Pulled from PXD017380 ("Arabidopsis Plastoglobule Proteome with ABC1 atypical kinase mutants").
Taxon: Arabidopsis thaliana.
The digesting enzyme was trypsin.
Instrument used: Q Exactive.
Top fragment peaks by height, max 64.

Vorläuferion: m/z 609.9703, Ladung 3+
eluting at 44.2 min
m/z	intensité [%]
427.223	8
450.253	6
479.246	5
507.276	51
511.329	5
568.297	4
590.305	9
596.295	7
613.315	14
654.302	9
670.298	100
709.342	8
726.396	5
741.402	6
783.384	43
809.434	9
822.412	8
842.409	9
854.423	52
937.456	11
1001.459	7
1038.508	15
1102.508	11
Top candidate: LANQWLTM[Oxidation]ALM[Dioxidation]GGFAR (fairly confident, 90%)
Modified residues: oxidation on M8 and dioxidation on M11
Calculated mass: 1826.8808 Da
Backbone bonds with an ion: 9 of 15
Source protein: ATP synthase epsilon chain, chloroplastic (atpE, P09468)
Residues: 53-68
Residues the ladder does not order: L1-Q4, G13-R16
Peak annotations:
m/z 427.223: b4+
m/z 450.253: y4+
m/z 507.276: y5+
m/z 596.295: b5-NH3+
m/z 613.315: b5+
m/z 670.298: y6+
m/z 726.396: b6+
m/z 783.384: y7+
m/z 809.434: b7-H2O+
m/z 854.423: y8+
m/z 937.456: y9-CH4SO+
m/z 1001.459: y9+
m/z 1038.508: y10-CH4SO+
m/z 1102.508: y10+